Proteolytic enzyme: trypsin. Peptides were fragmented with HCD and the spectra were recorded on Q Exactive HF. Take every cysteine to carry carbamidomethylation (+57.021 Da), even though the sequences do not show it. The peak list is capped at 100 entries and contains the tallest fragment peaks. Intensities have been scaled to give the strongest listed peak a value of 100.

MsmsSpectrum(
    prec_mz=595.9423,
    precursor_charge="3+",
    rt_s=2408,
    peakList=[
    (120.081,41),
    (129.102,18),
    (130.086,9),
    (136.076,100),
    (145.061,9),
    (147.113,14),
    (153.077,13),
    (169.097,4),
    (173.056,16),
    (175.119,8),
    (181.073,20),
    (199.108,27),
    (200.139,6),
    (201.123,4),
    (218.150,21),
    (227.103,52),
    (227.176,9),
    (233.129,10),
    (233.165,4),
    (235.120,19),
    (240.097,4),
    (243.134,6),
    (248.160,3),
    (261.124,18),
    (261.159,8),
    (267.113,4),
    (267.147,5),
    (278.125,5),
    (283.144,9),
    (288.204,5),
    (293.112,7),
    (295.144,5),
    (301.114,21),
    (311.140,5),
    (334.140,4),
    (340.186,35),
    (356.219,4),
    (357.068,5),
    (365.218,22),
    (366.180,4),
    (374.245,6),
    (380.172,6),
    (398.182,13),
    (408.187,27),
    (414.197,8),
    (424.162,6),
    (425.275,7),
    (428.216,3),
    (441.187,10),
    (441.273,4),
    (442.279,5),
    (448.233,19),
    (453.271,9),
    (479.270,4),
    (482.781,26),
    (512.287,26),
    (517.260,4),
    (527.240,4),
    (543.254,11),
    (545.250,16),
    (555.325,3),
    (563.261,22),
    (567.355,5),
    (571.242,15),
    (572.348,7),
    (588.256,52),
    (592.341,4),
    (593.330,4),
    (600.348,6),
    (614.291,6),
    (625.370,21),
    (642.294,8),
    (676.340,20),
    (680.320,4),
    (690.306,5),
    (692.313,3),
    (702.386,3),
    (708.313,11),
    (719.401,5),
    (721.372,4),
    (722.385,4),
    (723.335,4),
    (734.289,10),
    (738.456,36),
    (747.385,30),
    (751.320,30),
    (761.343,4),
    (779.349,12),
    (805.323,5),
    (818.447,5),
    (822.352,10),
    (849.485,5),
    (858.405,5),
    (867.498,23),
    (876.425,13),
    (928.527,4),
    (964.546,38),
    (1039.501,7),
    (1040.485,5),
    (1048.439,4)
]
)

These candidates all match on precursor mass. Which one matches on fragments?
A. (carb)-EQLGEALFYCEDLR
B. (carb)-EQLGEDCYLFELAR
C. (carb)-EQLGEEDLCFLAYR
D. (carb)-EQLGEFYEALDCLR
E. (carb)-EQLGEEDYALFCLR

Choice D ((carb)-EQLGEFYEALDCLR).

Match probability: 90%
Peak assignments: y_1 (175.12); y_2 (288.20); y_3 (448.23); y_4 (563.26); y_5 (676.34); y_6 (747.39); y_7 (876.43); y_8 (1039.50); b_1 (173.06); b_2 (301.11); b_3 (414.20); y_4-H2O (545.25); y_7-H2O (858.41); a_1 (145.06); internal GEF (334.14); internal QLGE (428.22); F immonium (120.08); Y immonium (136.08)